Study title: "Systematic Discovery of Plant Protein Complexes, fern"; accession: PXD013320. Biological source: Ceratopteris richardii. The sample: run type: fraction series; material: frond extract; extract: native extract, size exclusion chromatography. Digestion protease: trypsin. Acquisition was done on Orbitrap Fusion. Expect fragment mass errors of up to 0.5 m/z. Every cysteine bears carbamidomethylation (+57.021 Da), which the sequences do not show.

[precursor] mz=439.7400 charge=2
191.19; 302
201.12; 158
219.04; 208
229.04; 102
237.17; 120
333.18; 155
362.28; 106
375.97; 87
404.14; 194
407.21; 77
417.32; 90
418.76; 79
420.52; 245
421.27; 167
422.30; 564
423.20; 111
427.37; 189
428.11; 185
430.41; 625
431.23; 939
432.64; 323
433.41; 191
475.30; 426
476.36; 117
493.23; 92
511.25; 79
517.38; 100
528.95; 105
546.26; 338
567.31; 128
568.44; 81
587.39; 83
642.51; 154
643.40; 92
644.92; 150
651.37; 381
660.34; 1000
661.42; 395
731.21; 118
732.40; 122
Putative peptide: FANALQSK
ID confidence: 99%
Not ruled out: none
Modified residues: none | Precursor error: -0.4 ppm | Matched intensity: 48% | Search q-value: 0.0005 | Protein: Serine hydroxymethyltransferase (KP509_28G027700, A0A8T2RCT2) | Order not shown by the fragments: Q6-S7
Explained peaks: 191.19 a2 | 201.12 b2-H2O | 219.04 b2 | 333.18 b3 | 362.28 y3 | 404.14 b4 | 430.41 precursor-H2O++ | 475.30 y4 | 476.36 y4 isotope | 517.38 b5 | 546.26 y5 | 660.34 y6 | 661.42 y6 isotope | 731.21 y7 | 732.40 b7